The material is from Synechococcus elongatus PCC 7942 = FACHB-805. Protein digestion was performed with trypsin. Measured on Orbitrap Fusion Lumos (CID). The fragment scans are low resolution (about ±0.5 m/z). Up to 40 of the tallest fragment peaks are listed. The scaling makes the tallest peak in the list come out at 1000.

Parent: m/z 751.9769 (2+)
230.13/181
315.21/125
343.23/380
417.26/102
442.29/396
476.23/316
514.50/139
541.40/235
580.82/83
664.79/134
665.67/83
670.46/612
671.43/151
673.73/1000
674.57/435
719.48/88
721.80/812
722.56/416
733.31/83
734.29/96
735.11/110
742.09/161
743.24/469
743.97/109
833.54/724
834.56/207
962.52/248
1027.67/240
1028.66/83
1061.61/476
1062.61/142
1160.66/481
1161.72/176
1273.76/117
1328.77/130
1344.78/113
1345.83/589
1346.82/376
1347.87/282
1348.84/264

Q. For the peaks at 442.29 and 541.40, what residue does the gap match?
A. It works out to 99.11, which fits valine (V) (residue mass 99.07).

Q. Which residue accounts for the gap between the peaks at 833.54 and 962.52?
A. Gap: 128.98 | Match: glutamate (E) | Residue mass: 129.04

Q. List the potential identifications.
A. [TMT6plex]-LVVEK[TMT6plex]PFGR (confident, 99%)

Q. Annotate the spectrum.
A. 315.21: a1; 343.23: b1; 417.26: y5++; 442.29: b2; 476.23: y4; 514.50: b5++; 541.40: b3; 580.82: y8++; 670.46: b4; 671.43: b4 M+1; 743.24: parent-H2O++; 833.54: y5; 834.56: y5 M+1; 962.52: y6; 1027.67: b5; 1028.66: b5 M+1; 1061.61: y7; 1062.61: y7 M+1; 1160.66: y8; 1161.72: y8 M+1; 1328.77: b8